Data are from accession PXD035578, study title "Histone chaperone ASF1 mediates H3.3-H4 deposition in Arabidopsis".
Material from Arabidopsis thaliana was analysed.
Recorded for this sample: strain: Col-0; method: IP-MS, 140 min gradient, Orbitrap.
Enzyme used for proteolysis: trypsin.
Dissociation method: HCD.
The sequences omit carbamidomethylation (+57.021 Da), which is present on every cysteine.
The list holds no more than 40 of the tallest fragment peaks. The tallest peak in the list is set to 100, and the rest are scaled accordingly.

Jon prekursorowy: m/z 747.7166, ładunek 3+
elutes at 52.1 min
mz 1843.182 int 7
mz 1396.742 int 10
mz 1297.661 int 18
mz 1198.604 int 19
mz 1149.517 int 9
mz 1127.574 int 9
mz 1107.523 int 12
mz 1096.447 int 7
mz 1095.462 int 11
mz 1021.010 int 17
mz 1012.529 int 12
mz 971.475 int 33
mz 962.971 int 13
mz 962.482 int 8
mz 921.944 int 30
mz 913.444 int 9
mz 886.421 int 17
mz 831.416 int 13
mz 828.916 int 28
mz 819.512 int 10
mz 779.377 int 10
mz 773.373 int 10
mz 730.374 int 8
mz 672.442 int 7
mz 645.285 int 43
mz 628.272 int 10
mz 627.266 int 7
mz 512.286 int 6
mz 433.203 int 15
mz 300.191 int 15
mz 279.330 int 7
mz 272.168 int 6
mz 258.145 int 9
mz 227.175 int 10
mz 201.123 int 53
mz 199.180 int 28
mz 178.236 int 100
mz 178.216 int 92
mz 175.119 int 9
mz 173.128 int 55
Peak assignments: y4 (433.203), y6 +PD (645.285), y7 +K (773.373), y14 2+ (779.377), y15 2+ +V (828.916), y16 2+ +D (886.421), y17 2+ +A (921.944), y18 2+ +V (971.475), y19 2+ +V (1021.010), b2 +SL (201.123), b3 +V (300.191), y6-H2O (627.266), y18-NH3 2+ (962.971), a2 (173.128)
Putative peptide: SLVVADVPRDESSIKPDNGDK (90%)
Modifications: none; Theoretical neutral mass: 2240.1285 Da; Explained intensity: 44%; Backbone bonds with an ion: 9 of 20; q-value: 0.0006; Measured neutral mass: 2240.128 Da; Residues whose order the peaks leave open: S1-L2, P8-I14, P16-D17, N18-K21